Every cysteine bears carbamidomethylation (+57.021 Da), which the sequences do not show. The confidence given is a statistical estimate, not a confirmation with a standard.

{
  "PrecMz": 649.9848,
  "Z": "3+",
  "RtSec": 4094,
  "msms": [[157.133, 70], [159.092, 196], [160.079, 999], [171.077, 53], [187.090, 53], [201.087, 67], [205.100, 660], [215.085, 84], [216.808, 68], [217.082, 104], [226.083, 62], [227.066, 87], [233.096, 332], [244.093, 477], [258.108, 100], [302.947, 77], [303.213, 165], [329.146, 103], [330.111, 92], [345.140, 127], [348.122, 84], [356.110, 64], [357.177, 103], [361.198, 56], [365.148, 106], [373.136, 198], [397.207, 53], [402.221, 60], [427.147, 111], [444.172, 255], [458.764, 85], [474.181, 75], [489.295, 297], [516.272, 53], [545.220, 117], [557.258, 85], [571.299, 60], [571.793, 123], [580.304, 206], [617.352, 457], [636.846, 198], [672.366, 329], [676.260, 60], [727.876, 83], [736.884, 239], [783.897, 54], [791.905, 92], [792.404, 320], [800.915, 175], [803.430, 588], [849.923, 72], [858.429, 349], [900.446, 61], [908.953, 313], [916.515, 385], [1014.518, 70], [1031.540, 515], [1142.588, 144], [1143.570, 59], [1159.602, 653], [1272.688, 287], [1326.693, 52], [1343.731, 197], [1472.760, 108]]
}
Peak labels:
| m/z | ion |
|---|---|
| 303.213 | y_2 +RK |
| 489.295 | y_3 +W |
| 617.352 | y_4 +Q |
| 803.430 | y_5 +W |
| 402.221 | y_5^2 |
| 916.515 | y_6 +L |
| 458.764 | y_6^2 |
| 1031.540 | y_7 +D |
| 516.272 | y_7^2 |
| 1159.602 | y_8 +Q |
| 580.304 | y_8^2 |
| 1272.688 | y_9 +I |
| 636.846 | y_9^2 |
| 1343.731 | y_10 +A |
| 672.366 | y_10^2 |
| 1472.760 | y_11 +E |
| 736.884 | y_11^2 |
| 800.915 | y_12^2 +Q |
| 858.429 | y_13^2 +D |
| 908.953 | y_14^2 +T |
| 233.096 | b_2 +MT |
| 348.122 | b_3 +D |
| 676.260 | b_6 +QEA |
| 1014.518 | y_7-17 |
| 1142.588 | y_8-17 |
| 571.299 | y_8-18^2 |
| 571.793 | y_8-17^2 |
| 1326.693 | y_10-17 |
| 727.876 | y_11-18^2 |
| 791.905 | y_12-18^2 |
| 792.404 | y_12-17^2 |
| 849.923 | y_13-17^2 |
| 900.446 | y_14-17^2 |
| 215.085 | b_2-18 |
| 330.111 | b_3-18 |
| 205.100 | a_2 |
| 201.087 | internal EA |
| 217.082 | internal TD |
| 244.093 | internal DQ |
| 258.108 | internal QE |
| 329.146 | internal QEA |
| 345.140 | internal TDQ |
| 357.177 | internal IQD |
| 373.136 | internal DQE |
| 444.172 | internal DQEA |
| 474.181 | internal TDQE |
| 159.092 | immonium W |
Possible identities: {"MTDQEAIQDLWQWRK": "99%"}
Error: +0.9 ppm | Explained intensity: 82% | Cleavages seen: 13 of 14 | Species: Homo sapiens | Neutral mass: 1946.933 Da | Residues whose order the peaks leave open: R14-K15

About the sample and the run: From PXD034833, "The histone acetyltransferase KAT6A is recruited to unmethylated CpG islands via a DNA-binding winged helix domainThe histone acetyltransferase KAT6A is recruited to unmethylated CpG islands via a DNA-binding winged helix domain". The sample comes from Homo sapiens. Affinity purification–mass spectrometry to identify interaction partners of the histone acetyltransferase KAT6A. FLAG-HA-tagged wild-type KAT6A, a winged helix WH1 KQ-AA DNA-binding mutant and a FLAG-HA-GFP control were stably expressed in HEK293 cells and immunoprecipitated, in biological triplicates. Protease for the digest: trypsin. Tandem mass spectra were obtained on Q Exactive HF by means of HCD fragmentation.